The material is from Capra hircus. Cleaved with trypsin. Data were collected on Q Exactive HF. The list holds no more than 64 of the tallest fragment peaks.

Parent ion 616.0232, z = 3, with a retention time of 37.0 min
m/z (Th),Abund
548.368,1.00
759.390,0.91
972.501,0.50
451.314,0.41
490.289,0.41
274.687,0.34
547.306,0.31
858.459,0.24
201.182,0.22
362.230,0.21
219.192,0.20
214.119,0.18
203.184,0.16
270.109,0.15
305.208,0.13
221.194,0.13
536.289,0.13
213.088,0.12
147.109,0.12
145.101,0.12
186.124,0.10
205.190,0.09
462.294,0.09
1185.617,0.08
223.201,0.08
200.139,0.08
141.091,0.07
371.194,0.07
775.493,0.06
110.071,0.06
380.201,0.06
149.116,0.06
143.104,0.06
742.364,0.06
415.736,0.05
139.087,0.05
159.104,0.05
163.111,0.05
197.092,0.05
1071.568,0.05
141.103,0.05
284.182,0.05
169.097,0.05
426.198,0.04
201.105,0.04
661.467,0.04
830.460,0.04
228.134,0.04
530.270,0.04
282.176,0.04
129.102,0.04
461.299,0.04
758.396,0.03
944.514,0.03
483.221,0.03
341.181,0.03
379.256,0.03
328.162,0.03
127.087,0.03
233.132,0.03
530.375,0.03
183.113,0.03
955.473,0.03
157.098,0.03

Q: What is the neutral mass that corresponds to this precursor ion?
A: Taking the proton mass 1.00728 off the m/z and then multiplying by 3 gives 1845.048 Da.

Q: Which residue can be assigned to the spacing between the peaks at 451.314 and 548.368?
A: The separation is 97.054, consistent with proline (P) at residue mass 97.053.

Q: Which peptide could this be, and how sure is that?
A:
1) [iTRAQ8plex]-GQGPDVNVNLPK[iTRAQ8plex], 99%

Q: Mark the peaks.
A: 186.12 int. VN-CO, 200.14 int. NL-CO, 213.09 int. PD, 214.12 int. VN, 228.13 int. NL, 270.11 int. GPD, 274.69 y2++, 305.21 whole tag, 328.16 int. NVN, 362.23 b1+, 426.20 int. PDVN, 451.31 y1+, 462.29 a2+, 490.29 b2+, 547.31 b3+, 548.37 y2+, 742.36 b5-NH3+, 759.39 b5+, 775.49 y4+, 830.46 a6+, 858.46 b6+, 955.47 b7-NH3+, 972.50 b7+, 1071.57 b8+, 1185.62 b9+

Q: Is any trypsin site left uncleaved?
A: Zero missed sites.

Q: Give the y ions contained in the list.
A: y1, y2 and y4.

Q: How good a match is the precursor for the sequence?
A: The theoretical value, m/z 616.0263, yields a relative error of -5.0 ppm.